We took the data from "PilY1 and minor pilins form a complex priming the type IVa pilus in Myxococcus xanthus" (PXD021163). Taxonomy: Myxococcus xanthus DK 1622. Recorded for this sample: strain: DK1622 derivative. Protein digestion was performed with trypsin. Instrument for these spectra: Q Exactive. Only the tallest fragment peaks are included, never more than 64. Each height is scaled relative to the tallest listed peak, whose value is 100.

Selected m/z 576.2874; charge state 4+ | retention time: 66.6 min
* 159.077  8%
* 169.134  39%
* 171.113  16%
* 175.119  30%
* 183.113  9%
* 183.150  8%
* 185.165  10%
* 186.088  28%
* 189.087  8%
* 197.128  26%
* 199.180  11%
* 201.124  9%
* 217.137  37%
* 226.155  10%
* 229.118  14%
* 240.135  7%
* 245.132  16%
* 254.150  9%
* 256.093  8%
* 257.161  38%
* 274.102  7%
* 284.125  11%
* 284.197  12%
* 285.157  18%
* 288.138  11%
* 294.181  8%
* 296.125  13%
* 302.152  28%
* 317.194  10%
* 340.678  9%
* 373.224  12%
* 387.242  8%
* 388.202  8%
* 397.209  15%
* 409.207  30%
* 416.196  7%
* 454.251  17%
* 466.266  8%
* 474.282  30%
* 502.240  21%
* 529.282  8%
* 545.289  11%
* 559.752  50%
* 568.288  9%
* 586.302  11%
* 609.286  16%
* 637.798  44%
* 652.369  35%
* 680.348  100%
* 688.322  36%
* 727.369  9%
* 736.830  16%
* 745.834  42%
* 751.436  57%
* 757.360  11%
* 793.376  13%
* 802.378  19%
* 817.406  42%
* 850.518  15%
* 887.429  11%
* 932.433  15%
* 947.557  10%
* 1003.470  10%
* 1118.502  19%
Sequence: GAGVMLGILDTGVDADHPEHAAR (99%)
Theoretical neutral mass: 2301.1172 Da | Precursor error: +1.4 ppm | Protein: Subtilisin-like protease PopC (popC, Q1DFT5) | Protein's organism: Myxococcus xanthus | Measured neutral mass: 2301.120 Da
Identified fragments: 159.077 internal-TG, 171.113 internal-LG, 175.119 y1, 186.088 b3, 201.124 internal-LD-CO, 217.137 internal-ML-CO, 229.118 internal-LD, 245.132 internal-ML, 256.093 internal-DTG-H2O, 257.161 a4, 274.102 internal-DTG, 284.197 internal-LGI, 285.157 b4, 288.138 internal-GVM, 302.152 internal-MLG, 317.194 y3, 340.678 y6 2+, 388.202 a5, 409.207 y7 2+, 416.196 b5, 454.251 y4, 502.240 y9 2+, 529.282 b6, 559.752 y10 2+, 568.288 b7-H2O, 586.302 b7, 609.286 y11 2+, 637.798 y12 2+, 680.348 y6, 688.322 y13 2+, 736.830 y14-H2O 2+, 745.834 y14 2+, 793.376 y15-H2O 2+, 802.378 y15 2+, 817.406 y7, 887.429 y17 2+, 932.433 y8, 1003.470 y9, 1118.502 y10